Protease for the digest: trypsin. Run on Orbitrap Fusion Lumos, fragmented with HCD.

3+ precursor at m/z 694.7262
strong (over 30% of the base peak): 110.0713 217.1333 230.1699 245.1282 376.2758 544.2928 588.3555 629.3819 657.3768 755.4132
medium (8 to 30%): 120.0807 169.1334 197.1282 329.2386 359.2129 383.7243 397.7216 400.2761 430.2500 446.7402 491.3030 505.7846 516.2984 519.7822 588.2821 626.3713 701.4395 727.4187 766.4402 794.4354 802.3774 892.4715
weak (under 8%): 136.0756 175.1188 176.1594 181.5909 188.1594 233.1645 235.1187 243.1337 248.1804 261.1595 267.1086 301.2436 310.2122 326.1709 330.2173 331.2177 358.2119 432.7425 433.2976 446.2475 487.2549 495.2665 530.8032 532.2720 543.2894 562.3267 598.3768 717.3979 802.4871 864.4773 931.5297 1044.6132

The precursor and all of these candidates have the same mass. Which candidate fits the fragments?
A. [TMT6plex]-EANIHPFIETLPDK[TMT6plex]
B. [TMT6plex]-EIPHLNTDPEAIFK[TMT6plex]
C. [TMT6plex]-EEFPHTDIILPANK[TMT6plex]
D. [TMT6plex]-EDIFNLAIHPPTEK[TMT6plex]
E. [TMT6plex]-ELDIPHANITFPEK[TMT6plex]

[TMT6plex]-EANIHPFIETLPDK[TMT6plex] (A). The matched b and y ions number 15 for A, 2 for B, 2 for C, 2 for D and 2 for E.

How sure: confident
Explained peaks: 110.0713 Imm-H, 120.0807 Imm-F, 217.1333 internal PF-CO, 230.1699 cleaved tag, 233.1645 internal FI-CO, 235.1187 internal HP, 243.1337 internal IE, 245.1282 internal PF, 261.1595 internal FI, 326.1709 internal LPD, 331.2177 a1, 358.2119 internal PFI, 359.2129 b1, 376.2758 y1, 397.7216 b5^2+, 430.2500 b2, 446.2475 b6^2+, 487.2549 internal PFIE, 491.3030 y2, 516.2984 a3, 519.7822 b7^2+, 544.2928 b3, 588.3555 y3, 629.3819 a4, 657.3768 b4, 701.4395 y4, 766.4402 a5, 794.4354 b5, 802.4871 y5, 931.5297 y6, 1044.6132 y7